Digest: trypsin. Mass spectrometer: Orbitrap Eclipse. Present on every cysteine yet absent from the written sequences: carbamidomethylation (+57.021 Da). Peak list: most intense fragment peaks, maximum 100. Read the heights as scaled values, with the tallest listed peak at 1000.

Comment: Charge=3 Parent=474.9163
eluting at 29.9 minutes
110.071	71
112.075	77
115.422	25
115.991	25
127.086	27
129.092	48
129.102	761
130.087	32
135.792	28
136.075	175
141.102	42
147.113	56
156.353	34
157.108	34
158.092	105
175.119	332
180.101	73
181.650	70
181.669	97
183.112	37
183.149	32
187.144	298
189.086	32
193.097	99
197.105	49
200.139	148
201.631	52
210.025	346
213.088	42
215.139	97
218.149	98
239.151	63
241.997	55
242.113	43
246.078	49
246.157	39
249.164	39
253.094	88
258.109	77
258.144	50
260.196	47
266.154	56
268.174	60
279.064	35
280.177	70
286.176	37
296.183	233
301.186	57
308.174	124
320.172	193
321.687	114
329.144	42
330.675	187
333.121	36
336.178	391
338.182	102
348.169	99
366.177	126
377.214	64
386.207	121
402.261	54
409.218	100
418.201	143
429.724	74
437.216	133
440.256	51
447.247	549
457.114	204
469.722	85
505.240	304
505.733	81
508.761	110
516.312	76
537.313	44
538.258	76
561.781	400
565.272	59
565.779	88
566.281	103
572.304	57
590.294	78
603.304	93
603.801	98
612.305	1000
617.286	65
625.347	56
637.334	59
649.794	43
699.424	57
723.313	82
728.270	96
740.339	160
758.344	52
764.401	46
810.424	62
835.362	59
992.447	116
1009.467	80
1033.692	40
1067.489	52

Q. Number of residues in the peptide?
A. 12 amino acid residues.

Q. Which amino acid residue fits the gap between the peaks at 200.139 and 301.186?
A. They sit 101.047 apart, and that matches threonine (T) (residue mass 101.048).

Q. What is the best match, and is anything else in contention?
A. AKTIAYDEEARR [99%]

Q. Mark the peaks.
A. 612.305: y10++, 561.781: y9++, 175.119: y1, 505.240: y8++, 330.675: y5++, 136.075: Y immonium, 200.139: b2, 992.447: y8-NH3, 158.092: y1-NH3, 603.801: y10-NH3++, 603.304: y10-H2O++, 469.722: y7++, 1009.467: y8, 538.258: b10-NH3++, 301.186: b3, 266.154: y4++, 402.261: y3, 201.631: y3++, 758.344: y6-NH3, 183.112: b2-NH3, 286.176: int(TIA), 157.108: y1-H2O

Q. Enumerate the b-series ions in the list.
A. b2 and b3.